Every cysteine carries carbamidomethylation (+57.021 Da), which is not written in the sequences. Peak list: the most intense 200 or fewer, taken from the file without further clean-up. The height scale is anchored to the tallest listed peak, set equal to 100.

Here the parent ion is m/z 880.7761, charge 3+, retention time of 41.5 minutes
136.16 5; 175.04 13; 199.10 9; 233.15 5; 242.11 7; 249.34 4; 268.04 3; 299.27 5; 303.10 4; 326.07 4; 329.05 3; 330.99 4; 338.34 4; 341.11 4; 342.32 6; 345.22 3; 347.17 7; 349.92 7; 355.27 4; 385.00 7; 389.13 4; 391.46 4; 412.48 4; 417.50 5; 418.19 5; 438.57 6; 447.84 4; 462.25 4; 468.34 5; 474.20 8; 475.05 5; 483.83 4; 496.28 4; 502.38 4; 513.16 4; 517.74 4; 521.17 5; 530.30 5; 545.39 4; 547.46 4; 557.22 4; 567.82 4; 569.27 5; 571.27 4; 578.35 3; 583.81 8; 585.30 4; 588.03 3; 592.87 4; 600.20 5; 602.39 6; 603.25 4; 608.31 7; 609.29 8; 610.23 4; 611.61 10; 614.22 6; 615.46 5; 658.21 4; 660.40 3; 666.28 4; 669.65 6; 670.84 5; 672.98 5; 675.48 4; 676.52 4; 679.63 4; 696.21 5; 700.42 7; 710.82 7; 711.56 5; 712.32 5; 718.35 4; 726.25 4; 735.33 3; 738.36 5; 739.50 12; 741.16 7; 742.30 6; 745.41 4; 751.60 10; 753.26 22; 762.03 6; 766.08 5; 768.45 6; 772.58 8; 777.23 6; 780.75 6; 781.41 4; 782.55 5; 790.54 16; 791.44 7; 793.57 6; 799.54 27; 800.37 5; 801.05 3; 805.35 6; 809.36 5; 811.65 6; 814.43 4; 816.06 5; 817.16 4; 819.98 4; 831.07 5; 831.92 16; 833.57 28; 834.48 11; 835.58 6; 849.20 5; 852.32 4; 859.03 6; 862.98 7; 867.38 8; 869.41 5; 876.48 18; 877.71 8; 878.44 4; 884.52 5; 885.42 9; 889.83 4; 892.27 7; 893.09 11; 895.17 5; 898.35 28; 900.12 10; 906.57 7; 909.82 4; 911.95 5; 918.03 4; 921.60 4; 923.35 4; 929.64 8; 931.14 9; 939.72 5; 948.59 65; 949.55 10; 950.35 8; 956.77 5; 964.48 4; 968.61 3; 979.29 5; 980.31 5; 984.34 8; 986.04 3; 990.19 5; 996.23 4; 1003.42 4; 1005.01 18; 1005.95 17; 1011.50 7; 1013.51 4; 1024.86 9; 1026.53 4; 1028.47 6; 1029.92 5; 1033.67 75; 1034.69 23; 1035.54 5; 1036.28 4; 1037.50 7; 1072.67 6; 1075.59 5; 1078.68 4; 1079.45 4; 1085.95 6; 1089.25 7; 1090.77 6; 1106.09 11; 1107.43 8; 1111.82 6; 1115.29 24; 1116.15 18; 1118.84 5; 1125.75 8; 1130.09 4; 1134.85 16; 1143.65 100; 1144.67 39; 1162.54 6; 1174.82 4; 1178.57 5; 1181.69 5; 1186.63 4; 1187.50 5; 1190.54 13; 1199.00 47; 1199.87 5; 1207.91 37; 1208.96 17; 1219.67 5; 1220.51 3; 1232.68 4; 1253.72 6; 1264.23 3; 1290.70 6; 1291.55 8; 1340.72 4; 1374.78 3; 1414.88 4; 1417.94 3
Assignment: ILQGYGLTESTGIGASTDTVEESRR (prob. 99%)
Modified residues: none | Monoisotopic mass: 2639.3039 Da | Explained intensity: 31% | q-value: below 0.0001 | Residues the ladder does not order: S10-T11, G12-D18, T19-E22, S23-R24
Interpreted peaks:
immonium Y	136.16
y1	175.04
a2	199.10
b3	355.27
y3	418.19
y14 2+	739.50
b7	745.41
y16 2+	833.57
y7	876.48
y17 2+	898.35
y18 2+	948.59
y19 2+	1005.01
y20 2+	1033.67
y21-H2O 2+	1106.09
y21 2+	1115.29
y22 2+	1143.65
y23-H2O 2+ or y23-NH3 2+	1199.00
y23 2+	1207.91

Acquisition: Organism(s): Arabidopsis thaliana. Sample details: treatment: CLE45 peptide; material: roots; dose: 20 nM; time: 3 h treatment; extract: anti-GFP immunoprecipitate, gel lane 15-250 kDa. The digesting enzyme was trypsin. Instrument: Orbitrap Fusion. Fragment masses are of low resolution, good to about 0.5 m/z.